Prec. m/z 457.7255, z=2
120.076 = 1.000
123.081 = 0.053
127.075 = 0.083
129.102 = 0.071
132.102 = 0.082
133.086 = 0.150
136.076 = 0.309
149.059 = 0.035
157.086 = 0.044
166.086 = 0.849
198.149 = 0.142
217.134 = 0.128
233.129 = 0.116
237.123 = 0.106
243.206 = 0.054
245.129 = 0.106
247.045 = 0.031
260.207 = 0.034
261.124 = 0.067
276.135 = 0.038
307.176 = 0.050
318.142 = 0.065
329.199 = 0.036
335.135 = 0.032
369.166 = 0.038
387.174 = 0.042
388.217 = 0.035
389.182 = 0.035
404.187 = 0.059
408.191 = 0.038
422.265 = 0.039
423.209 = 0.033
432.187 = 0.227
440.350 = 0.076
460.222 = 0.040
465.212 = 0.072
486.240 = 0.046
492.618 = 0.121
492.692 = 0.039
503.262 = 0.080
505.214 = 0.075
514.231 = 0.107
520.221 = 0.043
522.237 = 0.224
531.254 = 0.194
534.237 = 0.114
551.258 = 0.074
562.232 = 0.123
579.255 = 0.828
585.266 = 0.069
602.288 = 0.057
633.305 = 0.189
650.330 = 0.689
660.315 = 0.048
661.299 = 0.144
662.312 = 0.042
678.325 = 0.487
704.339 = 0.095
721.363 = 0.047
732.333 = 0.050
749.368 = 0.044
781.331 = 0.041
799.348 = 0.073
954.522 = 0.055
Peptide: FPYGNVAF (very high, 99%)
Modifications: none; Calculated monoisotopic mass: 913.4334 Da; Protein: Pre-mRNA 3'-end-processing factor FIP1 (FIP1L1, Q6UN15); Position in protein: 424-431; Protein's organism: Homo sapiens; Order taken from the database: F1-P2
Labelled peaks: 136.076: immonium Y; 166.086: y(1); 217.134: a(2); 237.123: y(2); 245.129: b(2); 318.142: int. PYG; 335.135: int. YGN; 408.191: b(3); 432.187: int. PYGN; 465.212: b(4); 531.254: int. PYGNV; 551.258: a(5); 562.232: b(5)-NH3; 579.255: b(5); 650.330: a(6); 660.315: b(6)-H2O; 661.299: b(6)-NH3; 678.325: b(6); 721.363: a(7); 732.333: b(7)-NH3; 749.368: b(7)

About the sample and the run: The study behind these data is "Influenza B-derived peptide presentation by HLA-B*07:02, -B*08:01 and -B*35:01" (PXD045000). The sample analysed here came from Homo sapiens. Experimental condition: strain: C1R.B*35:01; material: B-lymphoblastoid cells; genotype: transfected with HLA-B*35:01; treatment: uninfected; extract: HLA class I peptides immunopurified with W6/32 antibody; fraction: pool 5. The peptides under study were measured in the absence of a protease digestion step. Source instrument: Q Exactive.